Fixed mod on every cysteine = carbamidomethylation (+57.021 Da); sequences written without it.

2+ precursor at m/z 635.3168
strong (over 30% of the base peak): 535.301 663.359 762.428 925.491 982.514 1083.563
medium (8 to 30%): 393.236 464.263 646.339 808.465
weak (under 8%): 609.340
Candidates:
#1 GETGYVQAAFAR (99%)
Modified residues: none; Theoretical neutral mass: 1268.6149 Da; Error: +3.2 ppm; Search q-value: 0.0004; Protein match: F9L1.8 protein (FNRL, Q9XI55); Measured neutral mass: 1268.619 Da; Residues the ladder does not order: G1-E2, A9-R12
Marked peaks: y4 464.26, y5 535.30, y6-NH3 646.34, y6 663.36, y7 762.43, y8 925.49, y9 982.51, y10 1083.56

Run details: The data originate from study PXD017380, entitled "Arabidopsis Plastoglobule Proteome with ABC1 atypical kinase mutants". The material is from Arabidopsis thaliana. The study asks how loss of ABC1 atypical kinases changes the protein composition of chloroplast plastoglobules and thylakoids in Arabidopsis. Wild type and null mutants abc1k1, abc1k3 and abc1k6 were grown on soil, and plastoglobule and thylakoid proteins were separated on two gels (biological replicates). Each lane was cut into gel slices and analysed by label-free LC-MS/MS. Sample conditions: strain: Col-0; time: 2.5 weeks growth; medium: soil, 16 hour photoperiod. Proteins were cut into peptides with trypsin. Mass spectrometer used: Q Exactive.